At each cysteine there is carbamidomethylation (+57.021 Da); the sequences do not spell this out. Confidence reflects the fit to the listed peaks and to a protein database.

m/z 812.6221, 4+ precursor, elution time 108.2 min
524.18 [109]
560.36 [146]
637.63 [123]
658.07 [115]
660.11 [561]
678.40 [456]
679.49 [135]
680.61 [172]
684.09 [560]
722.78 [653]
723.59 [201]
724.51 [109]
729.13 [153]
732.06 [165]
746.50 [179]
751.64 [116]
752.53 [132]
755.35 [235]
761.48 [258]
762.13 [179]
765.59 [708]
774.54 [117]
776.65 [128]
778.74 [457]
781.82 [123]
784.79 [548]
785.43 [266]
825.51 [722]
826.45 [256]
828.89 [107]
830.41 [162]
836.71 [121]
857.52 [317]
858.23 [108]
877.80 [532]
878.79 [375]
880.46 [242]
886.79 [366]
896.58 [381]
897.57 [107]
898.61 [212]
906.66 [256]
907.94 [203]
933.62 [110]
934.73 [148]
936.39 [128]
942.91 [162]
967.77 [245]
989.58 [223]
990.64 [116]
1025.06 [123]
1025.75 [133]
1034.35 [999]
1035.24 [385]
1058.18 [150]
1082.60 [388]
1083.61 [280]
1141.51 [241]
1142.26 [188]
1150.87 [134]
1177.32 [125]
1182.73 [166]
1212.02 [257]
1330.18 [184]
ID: (fo)-DGWHSWPIAHQWPQGPSAVDAAFSWEEK (45%) / DGWHS(fo)WPIAHQWPQGPSAVDAAFSWEEK (10%) / none of these (45%)
Precursor neutral mass: 3246.459 Da
Peak identities (first sequence): 678.40 y5, 679.49 y5 iso1, 722.78 b19^3, 765.59 b12^2, 825.51 y6, 826.45 y6 iso1, 857.52 b23^3, 877.80 b14^2, 886.79 b24^3, 896.58 y7, 897.57 y7 iso1, 906.66 b15^2, 989.58 b8-H2O or b17-H2O^2, 1025.06 b18-H2O^2, 1034.35 b18^2, 1082.60 y9

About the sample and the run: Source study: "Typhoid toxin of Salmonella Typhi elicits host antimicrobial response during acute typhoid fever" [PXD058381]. The sample was obtained from Homo sapiens. Sample conditions: material: blood plasma, immunodepleted of 14 abundant proteins. Digestion protease: trypsin. Instrument: LTQ Orbitrap Elite (fragmentation by CID). Expect fragment mass errors of up to 0.5 m/z.